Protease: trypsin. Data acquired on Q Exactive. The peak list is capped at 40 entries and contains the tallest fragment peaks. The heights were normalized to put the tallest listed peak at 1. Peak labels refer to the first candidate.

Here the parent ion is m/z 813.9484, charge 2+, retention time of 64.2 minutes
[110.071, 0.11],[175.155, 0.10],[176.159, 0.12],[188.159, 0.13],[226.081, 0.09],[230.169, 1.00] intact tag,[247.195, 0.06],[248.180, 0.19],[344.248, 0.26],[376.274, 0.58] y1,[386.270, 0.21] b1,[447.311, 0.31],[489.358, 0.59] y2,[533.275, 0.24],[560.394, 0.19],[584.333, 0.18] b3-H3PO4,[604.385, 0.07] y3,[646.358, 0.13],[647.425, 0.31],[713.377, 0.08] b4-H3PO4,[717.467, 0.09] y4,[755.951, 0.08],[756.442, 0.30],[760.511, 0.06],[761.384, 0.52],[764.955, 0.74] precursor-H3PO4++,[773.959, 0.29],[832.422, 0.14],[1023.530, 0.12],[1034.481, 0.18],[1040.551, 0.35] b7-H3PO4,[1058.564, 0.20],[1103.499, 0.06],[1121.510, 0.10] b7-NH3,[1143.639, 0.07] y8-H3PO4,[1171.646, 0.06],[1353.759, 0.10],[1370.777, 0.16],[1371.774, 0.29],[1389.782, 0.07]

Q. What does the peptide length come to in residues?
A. The peptide has 9 residues.

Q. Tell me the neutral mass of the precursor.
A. Neutral mass = 2 × (m/z − 1.00728) = 1625.882 Da.

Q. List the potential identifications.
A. [TMT6plex]-RES[Phospho]EVLDLK[TMT6plex] [high, 99%]